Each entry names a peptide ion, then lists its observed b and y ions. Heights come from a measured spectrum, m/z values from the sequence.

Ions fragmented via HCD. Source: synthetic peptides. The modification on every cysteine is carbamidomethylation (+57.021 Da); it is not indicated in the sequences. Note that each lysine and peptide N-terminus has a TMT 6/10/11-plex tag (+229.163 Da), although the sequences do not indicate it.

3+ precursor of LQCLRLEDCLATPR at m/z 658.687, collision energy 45
175.119, int 54 y1
272.172, int 35 y2
343.254, int 37 b1
373.219, int 9 y3
444.257, int 14 y4
450.768, int 12 b5++
471.313, int 55 b2
557.341, int 11 y5
571.831, int 14 b7++
629.345, int 100 b8++
631.344, int 37 b3
709.360, int 28 b9++
717.371, int 38 y6
744.428, int 15 b4
765.902, int 10 b10++
801.421, int 6 b11++
816.403, int 3 y13++
832.398, int 14 y7
900.471, int 3 b13++
961.441, int 14 y8
1074.525, int 16 y9
1257.682, int 6 b8
1417.713, int 3 b9

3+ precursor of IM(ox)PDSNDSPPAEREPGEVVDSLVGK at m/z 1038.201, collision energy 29
343.254, int 55 b1
376.276, int 15 y1
433.297, int 45 y2
490.290, int 25 b2
532.366, int 25 y3
645.450, int 5 y4
702.369, int 15 b4
732.482, int 75 y5
807.457, int 20 y13++
847.509, int 10 y6
892.920, int 5 b14++
946.577, int 10 y7
956.023, int 5 y16++
1004.549, int 25 y17++
1018.471, int 40 b7
1045.646, int 10 y8
1048.065, int 100 y18++
1105.503, int 15 b8
1191.060, int 10 b20++
1206.116, int 25 y21++
1312.156, int 25 y23++
1328.762, int 20 y11

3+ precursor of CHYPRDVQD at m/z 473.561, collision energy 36
134.045, int 23 y1
264.134, int 26 b2++
345.665, int 5 b3++
390.201, int 37 b1
472.242, int 5 b5++
527.260, int 92 b2
529.756, int 100 b6++
579.290, int 15 b7++
643.319, int 6 b8++
690.323, int 8 b3
729.353, int 42 y6
892.416, int 5 y7

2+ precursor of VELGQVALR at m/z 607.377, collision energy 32
175.119, int 43 y1
288.203, int 4 y2
329.239, int 21 b1
359.240, int 4 y3
458.281, int 27 b2
571.365, int 18 b3
586.367, int 13 y5
628.387, int 12 b4
643.389, int 22 y6
756.445, int 100 b5
855.514, int 43 b6
885.515, int 70 y8
926.551, int 66 b7
1039.635, int 35 b8

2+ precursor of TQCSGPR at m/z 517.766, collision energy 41
175.119, int 67 y1
272.172, int 22 y2
329.193, int 28 y3
331.218, int 26 b1
416.225, int 29 y4
459.276, int 74 b2
576.256, int 20 y5
619.307, int 74 b3
704.314, int 57 y6
706.339, int 74 b4
763.361, int 100 b5

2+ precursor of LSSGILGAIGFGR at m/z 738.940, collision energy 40
175.119, int 61 y1
232.140, int 14 y2
343.254, int 74 b1
379.209, int 11 y3
430.286, int 41 b2
436.230, int 33 y4
517.318, int 21 b3
549.314, int 17 y5
574.340, int 77 b4
620.352, int 12 y6
677.373, int 34 y7
687.424, int 100 b5
790.457, int 31 y8
800.508, int 35 b6
857.529, int 76 b7
903.541, int 9 y9
928.567, int 71 b8
960.562, int 25 y10
1041.651, int 12 b9
1047.595, int 31 y11
1098.672, int 14 b10
1134.627, int 81 y12
1245.740, int 2 b11

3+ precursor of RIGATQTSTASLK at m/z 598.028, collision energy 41
314.211, int 4 b4++
364.734, int 12 b5++
376.276, int 100 y1
386.271, int 12 b1
418.258, int 15 y6++
428.764, int 34 b6++
479.288, int 26 b7++
489.360, int 42 y2
522.804, int 26 b8++
573.327, int 26 b9++
576.392, int 82 y3
608.846, int 14 b10++
627.414, int 6 b4
647.429, int 54 y4
652.362, int 9 b11++
728.462, int 8 b5
748.477, int 31 y5
835.509, int 22 y6
856.520, int 11 b6
936.556, int 10 y7

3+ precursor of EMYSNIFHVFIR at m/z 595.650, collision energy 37
175.119, int 37 y1
288.203, int 6 y2
336.203, int 33 y5++
359.213, int 14 b1
409.737, int 10 y6++
435.271, int 34 y3
466.279, int 4 y7++
490.253, int 34 b2
534.340, int 68 y4
626.305, int 8 b8++
653.317, int 25 b3
671.399, int 72 y5
740.349, int 31 b4
818.467, int 61 y6
854.392, int 100 b5
931.551, int 8 y7
967.476, int 30 b6
1045.594, int 5 y8
1114.544, int 16 b7